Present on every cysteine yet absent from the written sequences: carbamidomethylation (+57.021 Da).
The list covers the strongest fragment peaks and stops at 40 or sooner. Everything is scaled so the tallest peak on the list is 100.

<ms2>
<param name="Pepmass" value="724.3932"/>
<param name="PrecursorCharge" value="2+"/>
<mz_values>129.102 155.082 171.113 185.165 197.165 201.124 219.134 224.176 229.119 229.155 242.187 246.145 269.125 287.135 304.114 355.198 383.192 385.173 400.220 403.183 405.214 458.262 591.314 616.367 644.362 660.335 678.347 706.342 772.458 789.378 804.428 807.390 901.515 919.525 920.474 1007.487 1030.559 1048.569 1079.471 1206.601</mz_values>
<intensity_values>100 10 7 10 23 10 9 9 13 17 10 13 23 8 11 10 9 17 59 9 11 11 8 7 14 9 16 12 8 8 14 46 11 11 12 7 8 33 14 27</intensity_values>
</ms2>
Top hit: KITDSVKFEPGNL (near certain)
Monoisotopic mass: 1446.7718 Da
Error: +0.0 ppm
Source protein: Small ribosomal subunit protein eS4 (rps-4, Q9N3X2)
Organism: Caenorhabditis elegans
Cleavage: one end was not made by the enzyme
Identified fragments:
- b2-H2O, 224.176
- y2-NH3, 229.119
- b2, 242.187
- y2, 246.145
- int(PGN), 269.125
- int(TDS), 304.114
- y4-NH3, 383.192
- y4, 400.220
- int(TDSV), 403.183
- int(KFE), 405.214
- b4, 458.262
- a6, 616.367
- b6, 644.362
- b7, 772.458
- y7, 804.428
- b8-H2O, 901.515
- b8, 919.525
- b9-H2O, 1030.559
- b9, 1048.569
- y11, 1206.601

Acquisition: The biological material was derived from Caenorhabditis elegans. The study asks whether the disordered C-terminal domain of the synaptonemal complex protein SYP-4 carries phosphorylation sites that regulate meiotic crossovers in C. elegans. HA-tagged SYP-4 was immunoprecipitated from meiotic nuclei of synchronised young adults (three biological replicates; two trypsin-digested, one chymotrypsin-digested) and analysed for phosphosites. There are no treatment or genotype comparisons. Digestion of the proteins employed chymotrypsin.